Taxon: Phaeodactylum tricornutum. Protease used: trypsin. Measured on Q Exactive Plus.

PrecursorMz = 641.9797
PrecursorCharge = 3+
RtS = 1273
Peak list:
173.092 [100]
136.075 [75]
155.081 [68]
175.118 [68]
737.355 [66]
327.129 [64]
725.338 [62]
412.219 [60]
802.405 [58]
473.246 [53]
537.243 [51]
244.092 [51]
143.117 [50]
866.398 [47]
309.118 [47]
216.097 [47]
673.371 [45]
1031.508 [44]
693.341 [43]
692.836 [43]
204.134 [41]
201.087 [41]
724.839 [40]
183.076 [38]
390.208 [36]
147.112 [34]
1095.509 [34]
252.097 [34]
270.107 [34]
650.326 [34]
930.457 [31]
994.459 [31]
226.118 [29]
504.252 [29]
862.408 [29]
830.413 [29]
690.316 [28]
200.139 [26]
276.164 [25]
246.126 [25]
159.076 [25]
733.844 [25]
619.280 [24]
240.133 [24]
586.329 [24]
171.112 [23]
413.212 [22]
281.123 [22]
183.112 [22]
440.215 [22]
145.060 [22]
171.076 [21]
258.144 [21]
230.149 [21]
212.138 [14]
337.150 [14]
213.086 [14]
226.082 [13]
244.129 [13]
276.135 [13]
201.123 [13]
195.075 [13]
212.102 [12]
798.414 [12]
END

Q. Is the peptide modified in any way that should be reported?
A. Yes. To report: oxidation on M14.

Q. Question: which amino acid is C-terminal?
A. Arginine [R].

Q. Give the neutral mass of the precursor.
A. 1922.917 Da, obtained as 3 × (m/z − 1.00728).

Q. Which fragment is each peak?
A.
175.118  y1 +R
276.164  y2 +T
390.208  y3 +N
537.243  y4 +M[+15.9949]
650.326  y5 +L
737.355  y6 +S
866.398  y7 +E
994.459  y8 +Q
1095.509  y9 +T
733.844  y12(2+) +QDK
862.408  y15(2+) +SGI
201.087  b2 +EA
930.457  b9
473.246  y4-CH4SO
586.329  y5-CH4SO
802.405  y7-CH4SO
1031.508  y9-CH4SO
724.839  y12-H2O(2+)
725.338  y12-NH3(2+)
830.413  y15-CH4SO(2+)
183.076  b2-H2O
270.107  b3-H2O
327.129  b4-H2O
440.215  b5-H2O
173.092  a2
216.097  internal-ASG
240.133  internal-SGI-H2O
258.144  internal-SGI

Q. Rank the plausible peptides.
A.
1. EASGIQDKTQESLM[+15.9949]NTR	0.90

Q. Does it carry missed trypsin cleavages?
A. After K8; 1 in total.

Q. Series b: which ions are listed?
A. b2 and b9.

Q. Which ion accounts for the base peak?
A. m/z 173.092 corresponds to a2, i.e. the first 2 residues (EA), charge 1+, minus CO.